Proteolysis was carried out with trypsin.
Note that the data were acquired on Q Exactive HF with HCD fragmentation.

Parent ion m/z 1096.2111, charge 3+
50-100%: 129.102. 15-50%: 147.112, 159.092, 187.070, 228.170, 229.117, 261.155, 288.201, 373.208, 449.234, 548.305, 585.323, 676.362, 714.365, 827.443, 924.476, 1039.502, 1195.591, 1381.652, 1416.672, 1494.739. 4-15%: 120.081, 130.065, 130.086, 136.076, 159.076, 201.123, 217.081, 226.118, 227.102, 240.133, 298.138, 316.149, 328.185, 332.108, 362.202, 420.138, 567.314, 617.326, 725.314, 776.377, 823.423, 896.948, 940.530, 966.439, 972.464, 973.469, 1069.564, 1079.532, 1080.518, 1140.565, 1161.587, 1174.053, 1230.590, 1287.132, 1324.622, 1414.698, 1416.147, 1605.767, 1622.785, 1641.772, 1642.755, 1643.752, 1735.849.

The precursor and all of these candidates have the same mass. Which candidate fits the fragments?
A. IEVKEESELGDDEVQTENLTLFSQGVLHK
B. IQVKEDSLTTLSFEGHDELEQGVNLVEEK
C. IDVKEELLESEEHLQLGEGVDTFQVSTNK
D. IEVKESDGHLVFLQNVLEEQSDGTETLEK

IDVKEELLESEEHLQLGEGVDTFQVSTNK, labeled C. b and y ion matches: 1 for A, 1 for B, 27 for C and 1 for D.

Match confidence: almost certain
Matched peaks: y1 (147.112); y2 (261.155); y3 (362.202); y4 (449.234); y5 (548.305); y6 (676.362); y7 (823.423); y8 (924.476); y9 (1039.502); y11 (1195.591); y12 (1324.622); y13 (1381.652); y14 (1494.739); y15 (1622.785); y21²⁺ (1174.053); y22²⁺ (1230.590); y23²⁺ (1287.132); b2 (229.117); b3 (328.185); b5 (585.323); b6 (714.365); b7 (827.443); b8 (940.530); b9 (1069.564); b12 (1414.698); b13²⁺ (776.377); b15²⁺ (896.948); y1-H2O (129.102); y1-NH3 (130.086); y15-NH3 (1605.767); b5-H2O (567.314); a2 (201.123); internal GE-CO (159.076); internal GE (187.070); internal ES (217.081); internal VK (228.170); internal VDT-H2O (298.138); internal VDT (316.149); immonium F (120.081)